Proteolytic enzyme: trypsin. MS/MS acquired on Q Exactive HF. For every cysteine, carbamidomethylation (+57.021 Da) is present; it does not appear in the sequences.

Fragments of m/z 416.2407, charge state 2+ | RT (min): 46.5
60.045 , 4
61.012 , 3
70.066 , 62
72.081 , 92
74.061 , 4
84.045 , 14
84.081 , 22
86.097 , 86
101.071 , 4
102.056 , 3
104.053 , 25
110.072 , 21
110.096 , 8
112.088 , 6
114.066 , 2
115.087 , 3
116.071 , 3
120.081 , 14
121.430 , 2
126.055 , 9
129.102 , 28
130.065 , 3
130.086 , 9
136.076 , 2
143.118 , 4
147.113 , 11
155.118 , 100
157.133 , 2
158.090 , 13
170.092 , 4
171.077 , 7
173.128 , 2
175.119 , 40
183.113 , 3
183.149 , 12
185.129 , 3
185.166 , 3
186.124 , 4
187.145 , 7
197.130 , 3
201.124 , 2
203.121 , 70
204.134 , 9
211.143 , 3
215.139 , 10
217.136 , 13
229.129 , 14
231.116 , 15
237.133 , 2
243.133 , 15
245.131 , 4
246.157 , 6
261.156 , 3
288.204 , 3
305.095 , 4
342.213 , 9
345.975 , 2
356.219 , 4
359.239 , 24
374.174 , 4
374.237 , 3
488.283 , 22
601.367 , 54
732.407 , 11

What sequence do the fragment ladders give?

For precursor m/z 416.2407 and charge 2+: neutral mass 830.467 Da.

y ions: C-terminus first, starting mass water plus a proton (19.018):
y1 175.119: +156.101 = R
y2 246.157: +71.038 = A
y3 359.239: +113.082 = L/I
y4 488.283: +129.044 = E
y5 601.367: +113.084 = L/I
y6 732.407: +131.040 = M
What is left from the last y ion to MH+: 99.07 = V

The spectrum matches VMLELAR, whose calculated mass is 830.468 Da. The mass differences alone cannot distinguish L from I.

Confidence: high
Ion assignments:
  72.081 immonium V
  84.045 immonium E-H2O
  86.097 immonium L/I
  102.056 immonium E
  104.053 immonium M
  112.088 immonium R-NH3
  157.133 internal LA-CO
  158.090 y1-NH3
  175.119 y1
  185.129 internal LA
  203.121 a2
  215.139 internal LE-CO
  217.136 internal ML-CO
  229.129 y2-NH3
  231.116 b2
  243.133 internal LE
  245.131 internal ML
  246.157 y2
  342.213 y3-NH3
  356.219 internal LEL
  359.239 y3
  374.174 internal MLE
  488.283 y4
  601.367 y5
  732.407 y6